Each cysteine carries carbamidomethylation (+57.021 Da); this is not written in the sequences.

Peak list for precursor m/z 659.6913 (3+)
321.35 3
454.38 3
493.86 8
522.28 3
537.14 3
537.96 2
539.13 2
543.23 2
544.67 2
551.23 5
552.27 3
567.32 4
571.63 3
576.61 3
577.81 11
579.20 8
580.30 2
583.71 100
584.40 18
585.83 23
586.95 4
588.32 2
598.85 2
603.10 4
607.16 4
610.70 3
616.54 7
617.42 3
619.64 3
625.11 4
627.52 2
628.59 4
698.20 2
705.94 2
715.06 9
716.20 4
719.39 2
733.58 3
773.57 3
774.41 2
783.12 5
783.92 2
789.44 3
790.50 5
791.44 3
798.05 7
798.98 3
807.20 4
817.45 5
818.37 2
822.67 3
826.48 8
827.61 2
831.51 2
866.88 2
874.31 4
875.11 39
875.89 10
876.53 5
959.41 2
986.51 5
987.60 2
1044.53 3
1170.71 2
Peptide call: EVPSK(+8.01)EEPSPVK(+8.01)AEVAEK(+8.01)
Assignment confidence: 99%
Also possible: none
Modified residues: a heavy SILAC label on K5, a heavy SILAC label on K12 and a heavy SILAC label on K18
Matched intensity: 46%
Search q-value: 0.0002
Protein: Microtubule-associated protein 1B (MAP1B, P46821)
Protein positions: 606-623
Neutral mass: 1976.052 Da
Peak identities: y4 = 454.38, y9 = 986.51, y9 2+ = 493.86, y11 +PS = 1170.71, y13 2+ +EE = 715.06, y15 2+ +SK(+8.01) = 826.48, y16 2+ +P = 875.11, y16 3+ = 583.71, y16-H2O 3+ or y11-NH3 2+ = 577.81, y9 isotope = 987.60

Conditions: The origin of the sample is Homo sapiens. Proteolysis was carried out with trypsin. Mass spectrometer: LTQ Orbitrap Velos. Fragmentation method: CID. Fragment masses are of low resolution, good to about 0.5 m/z.